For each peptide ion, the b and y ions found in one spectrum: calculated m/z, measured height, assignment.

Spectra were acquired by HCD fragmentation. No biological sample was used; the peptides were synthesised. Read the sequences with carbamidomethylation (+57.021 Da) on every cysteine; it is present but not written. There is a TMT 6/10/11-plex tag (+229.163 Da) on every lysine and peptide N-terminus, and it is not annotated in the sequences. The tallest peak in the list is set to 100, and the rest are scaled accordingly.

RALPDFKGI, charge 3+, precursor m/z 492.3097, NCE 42
- 132.102;6% (y(1))
- 189.123;7% (y(2))
- 193.639;23% (b(1)++)
- 229.158;17% (b(2)++)
- 285.700;10% (b(3)++)
- 334.226;9% (b(4)++)
- 386.271;15% (b(1))
- 391.740;100% (b(5)++)
- 453.268;2% (y(6)++)
- 457.308;5% (b(2))
- 465.274;4% (b(6)++)
- 546.381;18% (y(3))
- 570.393;7% (b(3))
- 643.903;1% (b(7)++)
- 693.450;17% (y(4))
- 782.472;17% (b(5))
- 808.477;6% (y(5))
- 905.529;5% (y(6))
- 929.541;4% (b(6))

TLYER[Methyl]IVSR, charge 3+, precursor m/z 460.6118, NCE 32
- 175.119;65% (y(1))
- 237.655;14% (y(4)++)
- 262.151;22% (y(2))
- 322.714;83% (y(5)++)
- 331.218;24% (b(1))
- 361.219;79% (y(3))
- 444.302;75% (b(2))
- 453.766;63% (b(5)++)
- 468.767;13% (y(7)++)
- 474.303;100% (y(4))
- 510.308;34% (b(6)++)
- 525.309;26% (y(8)++)
- 559.842;63% (b(7)++)
- 603.358;83% (b(8)++)
- 607.365;62% (b(3))
- 736.408;64% (b(4))

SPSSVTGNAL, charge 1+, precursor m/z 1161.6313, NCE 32
- 317.202;98% (b(1))
- 374.203;1% (y(4))
- 414.255;2% (b(2))
- 475.251;8% (y(5))
- 501.287;30% (b(3))
- 574.320;2% (y(6))
- 588.319;87% (b(4))
- 687.387;100% (b(5))
- 788.435;59% (b(6))
- 845.436;70% (y(9))
- 959.500;82% (b(8))
- 1030.537;48% (b(9))

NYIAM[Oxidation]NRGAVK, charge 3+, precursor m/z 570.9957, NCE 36
- 238.176;2% (y(2)++)
- 344.213;37% (b(1))
- 376.276;77% (y(1))
- 380.256;7% (y(5)++)
- 437.277;32% (y(6)++)
- 475.344;42% (y(2))
- 507.276;58% (b(2))
- 546.313;5% (y(8)++)
- 546.381;22% (y(3))
- 554.792;8% (b(7)++)
- 602.855;15% (y(9)++)
- 603.403;100% (y(4))
- 618.821;3% (b(9)++)
- 620.361;58% (b(3))
- 668.356;5% (b(10)++)
- 684.387;10% (y(10)++)
- 691.398;65% (b(4))
- 838.433;8% (b(5))
- 952.476;5% (b(6))
- 1335.704;17% (b(10))